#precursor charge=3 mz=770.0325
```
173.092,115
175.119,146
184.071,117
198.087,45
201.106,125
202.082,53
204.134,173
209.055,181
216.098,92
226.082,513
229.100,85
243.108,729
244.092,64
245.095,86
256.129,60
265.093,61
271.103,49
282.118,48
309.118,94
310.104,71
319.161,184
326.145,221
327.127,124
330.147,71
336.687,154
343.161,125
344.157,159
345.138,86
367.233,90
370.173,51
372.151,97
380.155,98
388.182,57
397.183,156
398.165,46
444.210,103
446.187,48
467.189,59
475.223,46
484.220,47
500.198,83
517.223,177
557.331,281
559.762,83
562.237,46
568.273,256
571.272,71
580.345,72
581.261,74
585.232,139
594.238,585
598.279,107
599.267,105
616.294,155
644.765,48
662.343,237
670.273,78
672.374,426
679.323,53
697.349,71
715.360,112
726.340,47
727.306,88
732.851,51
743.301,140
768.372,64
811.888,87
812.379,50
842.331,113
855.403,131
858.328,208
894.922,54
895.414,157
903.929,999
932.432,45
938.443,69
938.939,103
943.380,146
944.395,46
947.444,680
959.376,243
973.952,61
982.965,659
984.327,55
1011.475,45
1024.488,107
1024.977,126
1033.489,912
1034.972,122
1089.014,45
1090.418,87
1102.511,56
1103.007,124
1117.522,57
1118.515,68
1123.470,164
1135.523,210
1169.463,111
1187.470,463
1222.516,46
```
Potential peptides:
  NQTASPSSATLDQYGDGHFRR (prob. 90%)
Modifications: none
Theoretical neutral mass: 2307.0628 Da
Precursor error: +5.6 ppm
Bond coverage: 11 of 20
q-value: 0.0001
Neutral mass: 2307.076 Da
Matched peaks: y16^2 at 903.929, y19^2 at 1033.489, b2 at 243.108, y17^2 at 947.444, y18^2 at 982.965, b2-NH3 at 226.082, y5 at 672.374, y9^2 at 568.273, b3-H2O at 326.145, b3 at 344.157, y16-NH3^2 at 895.414, b4-H2O at 397.183, y5^2 at 336.687, y1 at 175.119, y15^2 at 855.403, y19-NH3^2 at 1024.977, ASPS internal at 343.161, b3-NH3 at 327.127, TA internal at 173.092, y19-H2O^2 at 1024.488, PSSAT internal at 444.210, y17-NH3^2 at 938.939, DQ-CO internal at 216.098, y14^2 at 811.888, y9-NH3^2 at 559.762, y17-H2O^2 at 938.443, y9-NH3 at 1118.515, DQ internal at 244.092, y13^2 at 768.372, y18-H2O^2 at 973.952, ASP internal at 256.129, QTAS internal at 388.182, y9-H2O at 1117.522, y16-H2O^2 at 894.922, y12^2 at 732.851, b5-H2O at 484.220, b4-NH3 at 398.165

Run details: The analysed material came from Arabidopsis thaliana. The study asks which proteins are near the Arabidopsis FRIENDLY (FMT) protein during translation, using TurboID proximity labelling. Seedlings expressing Turbo-FMT or the Turbo-YFP control were labelled with biotin, with or without prior cycloheximide to block translation. Biotinylated proteins were purified and identified by LC-MS/MS. Experimental condition: material: seedlings; time: 8 days growth, 6 h biotin labelling; medium: liquid medium; extract: streptavidin-purified biotinylated proteins, on-bead trypsin digest. The peptides result from digestion with trypsin. Instrument used: Q Exactive Plus.